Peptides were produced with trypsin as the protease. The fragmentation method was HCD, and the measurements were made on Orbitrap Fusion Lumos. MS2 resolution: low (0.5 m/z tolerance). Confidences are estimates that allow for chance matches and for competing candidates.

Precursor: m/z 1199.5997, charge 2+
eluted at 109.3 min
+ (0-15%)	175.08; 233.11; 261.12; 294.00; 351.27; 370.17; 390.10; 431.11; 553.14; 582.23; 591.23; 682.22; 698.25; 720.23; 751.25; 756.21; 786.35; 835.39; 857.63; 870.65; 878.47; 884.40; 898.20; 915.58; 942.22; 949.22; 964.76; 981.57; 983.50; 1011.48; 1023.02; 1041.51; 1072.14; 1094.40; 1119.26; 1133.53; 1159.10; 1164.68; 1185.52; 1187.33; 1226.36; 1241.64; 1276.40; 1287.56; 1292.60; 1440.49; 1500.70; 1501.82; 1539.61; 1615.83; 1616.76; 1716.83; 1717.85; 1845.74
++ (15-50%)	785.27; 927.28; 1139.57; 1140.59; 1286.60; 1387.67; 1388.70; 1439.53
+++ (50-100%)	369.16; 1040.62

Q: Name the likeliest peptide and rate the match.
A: FLEYETDLTFVGVVGMLDPPR, probability 99%

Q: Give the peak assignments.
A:
| m/z | ion |
|---|---|
| 175.08 | y_1 +R |
| 369.16 | y_3 +PP |
| 785.27 | y_7 |
| 884.40 | y_8 +V |
| 983.50 | y_9 +V |
| 1040.62 | y_10 +G |
| 1139.57 | y_11 +V |
| 1286.60 | y_12 +F |
| 1387.67 | y_13 +T |
| 1500.70 | y_14 +L |
| 1615.83 | y_15 +D |
| 1716.83 | y_16 +T |
| 1845.74 | y_17 +E |
| 261.12 | b_2 +FL |
| 390.10 | b_3 +E |
| 553.14 | b_4 +Y |
| 682.22 | b_5 +E |
| 898.20 | b_7 +TD |
| 1011.48 | b_8 +L |
| 1094.40 | b_9-18 |
| 233.11 | a_2 |
| 370.17 | y_3 iso1 |
| 1041.51 | y_10 iso1 |
| 1140.59 | y_11 iso1 |
| 1287.56 | y_12 iso1 |
| 1388.70 | y_13 iso1 |
| 1501.82 | y_14 iso1 |
| 1616.76 | y_15 iso1 |
| 1717.85 | y_16 iso1 |

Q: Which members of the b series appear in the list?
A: b2, b3, b4, b5, b7 and b8.

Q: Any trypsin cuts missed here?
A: Count: 0.